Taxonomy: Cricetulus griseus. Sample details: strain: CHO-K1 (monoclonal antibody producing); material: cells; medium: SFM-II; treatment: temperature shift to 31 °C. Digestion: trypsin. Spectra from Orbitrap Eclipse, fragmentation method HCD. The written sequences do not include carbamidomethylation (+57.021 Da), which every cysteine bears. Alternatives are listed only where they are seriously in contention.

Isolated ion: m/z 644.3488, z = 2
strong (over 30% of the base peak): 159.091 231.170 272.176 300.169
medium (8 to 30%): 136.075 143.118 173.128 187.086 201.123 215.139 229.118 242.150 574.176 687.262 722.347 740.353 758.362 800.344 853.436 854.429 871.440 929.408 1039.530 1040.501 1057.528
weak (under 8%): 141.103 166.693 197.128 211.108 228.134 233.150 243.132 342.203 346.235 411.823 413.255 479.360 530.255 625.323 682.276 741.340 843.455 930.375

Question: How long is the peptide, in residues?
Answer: Number of residues: 11.

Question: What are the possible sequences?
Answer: EVIQSNSLWLV (confident)

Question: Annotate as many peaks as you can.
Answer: imm W at 159.09 | a2 at 201.12 | b2-H2O at 211.11 | b2 at 229.12 | y2 at 231.17 | int. IQ at 242.15 | int. LW-CO at 272.18 | int. LW at 300.17 | b3 at 342.20 | int. LWL at 413.26 | b7-H2O at 740.35 | b7-NH3 at 741.34 | b7 at 758.36 | a8 at 843.46 | b8-H2O at 853.44 | b8-NH3 at 854.43 | b8 at 871.44 | b9-H2O at 1039.53 | b9-NH3 at 1040.50 | b9 at 1057.53

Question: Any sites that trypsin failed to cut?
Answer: No, none.

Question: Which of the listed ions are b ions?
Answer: b2, b3, b7, b8 and b9.

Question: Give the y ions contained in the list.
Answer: y2.